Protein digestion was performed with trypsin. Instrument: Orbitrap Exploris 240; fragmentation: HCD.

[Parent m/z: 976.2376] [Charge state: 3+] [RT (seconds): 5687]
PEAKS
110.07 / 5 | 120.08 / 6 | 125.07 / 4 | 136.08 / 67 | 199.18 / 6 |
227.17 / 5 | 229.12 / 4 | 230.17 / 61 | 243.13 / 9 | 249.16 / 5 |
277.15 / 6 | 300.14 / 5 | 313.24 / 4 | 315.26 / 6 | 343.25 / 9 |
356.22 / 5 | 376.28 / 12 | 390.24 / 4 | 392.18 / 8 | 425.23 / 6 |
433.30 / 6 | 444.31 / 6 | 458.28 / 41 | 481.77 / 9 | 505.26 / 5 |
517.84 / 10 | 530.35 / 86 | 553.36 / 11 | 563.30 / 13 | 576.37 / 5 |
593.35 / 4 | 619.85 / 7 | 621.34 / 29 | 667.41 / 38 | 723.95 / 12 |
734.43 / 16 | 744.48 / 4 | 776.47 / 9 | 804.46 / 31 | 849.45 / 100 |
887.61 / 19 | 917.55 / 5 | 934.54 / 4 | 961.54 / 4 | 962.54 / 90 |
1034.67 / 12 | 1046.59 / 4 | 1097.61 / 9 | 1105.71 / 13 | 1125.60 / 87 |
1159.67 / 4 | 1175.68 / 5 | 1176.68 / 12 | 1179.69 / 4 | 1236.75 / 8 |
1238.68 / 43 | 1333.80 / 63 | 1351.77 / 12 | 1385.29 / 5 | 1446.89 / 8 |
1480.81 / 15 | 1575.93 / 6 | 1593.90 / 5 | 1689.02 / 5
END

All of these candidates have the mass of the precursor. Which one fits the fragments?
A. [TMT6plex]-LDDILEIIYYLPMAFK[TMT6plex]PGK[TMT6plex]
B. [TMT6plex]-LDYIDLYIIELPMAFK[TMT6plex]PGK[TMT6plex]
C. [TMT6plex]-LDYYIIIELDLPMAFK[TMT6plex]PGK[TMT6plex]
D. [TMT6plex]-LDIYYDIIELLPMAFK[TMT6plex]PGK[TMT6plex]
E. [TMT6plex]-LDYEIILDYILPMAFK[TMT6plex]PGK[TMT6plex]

Which one? B, [TMT6plex]-LDYIDLYIIELPMAFK[TMT6plex]PGK[TMT6plex].

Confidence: 0.99
What each peak is: 376.28 y1, 433.30 y2, 530.35 y3, 887.61 y4, 444.31 y4^2+, 1034.67 y5, 517.84 y5^2+, 1105.71 y6, 553.36 y6^2+, 1236.75 y7, 1333.80 y8, 667.41 y8^2+, 1446.89 y9, 723.95 y9^2+, 1575.93 y10, 1689.02 y11, 343.25 b1, 458.28 b2, 621.34 b3, 734.43 b4, 849.45 b5, 962.54 b6, 1125.60 b7, 1238.68 b8, 1351.77 b9, 1480.81 b10, 1593.90 b11, 315.26 a1, 593.35 a3, 934.54 a6, 1097.61 a7, 199.18 internal II-CO, 227.17 internal II, 229.12 internal ID, 243.13 internal IE, 249.16 internal YI-CO, 277.15 internal YI, 300.14 internal PMA, 356.22 internal IIE, 390.24 internal LYI, 392.18 internal DYI, 505.26 internal YIDL, 576.37 internal AFK[TMT6plex], 804.46 internal PMAFK[TMT6plex], 120.08 imm(F), 136.08 imm(Y), 230.17 whole tag